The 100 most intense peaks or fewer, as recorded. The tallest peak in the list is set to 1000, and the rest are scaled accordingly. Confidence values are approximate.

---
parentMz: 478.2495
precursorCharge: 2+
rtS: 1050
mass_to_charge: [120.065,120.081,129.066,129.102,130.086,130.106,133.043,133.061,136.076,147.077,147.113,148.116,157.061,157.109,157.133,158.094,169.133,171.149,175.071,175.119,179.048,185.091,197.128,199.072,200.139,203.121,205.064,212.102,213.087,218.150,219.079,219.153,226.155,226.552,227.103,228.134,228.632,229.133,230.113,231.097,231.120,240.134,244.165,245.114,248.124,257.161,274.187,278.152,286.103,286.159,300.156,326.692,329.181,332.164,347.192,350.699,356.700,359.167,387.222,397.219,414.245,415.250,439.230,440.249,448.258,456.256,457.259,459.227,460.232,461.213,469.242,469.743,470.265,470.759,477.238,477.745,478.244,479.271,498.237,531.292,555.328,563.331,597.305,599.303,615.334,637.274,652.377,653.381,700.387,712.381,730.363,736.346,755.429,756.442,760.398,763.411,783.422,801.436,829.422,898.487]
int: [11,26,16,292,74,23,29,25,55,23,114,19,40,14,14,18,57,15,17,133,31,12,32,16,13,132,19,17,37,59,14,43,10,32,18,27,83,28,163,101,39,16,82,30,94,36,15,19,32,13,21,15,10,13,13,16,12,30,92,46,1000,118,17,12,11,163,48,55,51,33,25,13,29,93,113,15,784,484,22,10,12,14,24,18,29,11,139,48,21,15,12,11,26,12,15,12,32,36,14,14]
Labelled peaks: 129.102 y1-H2O; 130.086 y1-NH3; 130.106 y1-H2O M+1; 136.076 imm. Y; 147.113 y1; 148.116 y1 M+1; 213.087 b2-H2O; 231.097 b2; 278.152 y2; 440.249 b4-H2O; 469.242 precursor-H2O^2+; 469.743 precursor-H2O^2+ M+1; 498.237 y4; 597.305 y5
Best match: ETKVGYMK - 0.90
Modifications: none
Molecular formula: C42H70N10O13S
Calculated mass: 954.4845 Da
Intensity explained: 13%
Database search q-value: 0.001
Source protein: Zn-dependent protease-like protein (Ferpe_1909, H9UEL5)
Precursor neutral mass: 954.484 Da

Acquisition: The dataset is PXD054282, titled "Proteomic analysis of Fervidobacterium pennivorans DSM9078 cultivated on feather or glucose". Derived from Fervidobacterium pennivorans DSM 9078. Proteins were proteolysed with trypsin. The instrument in this experiment was Orbitrap Exploris 480.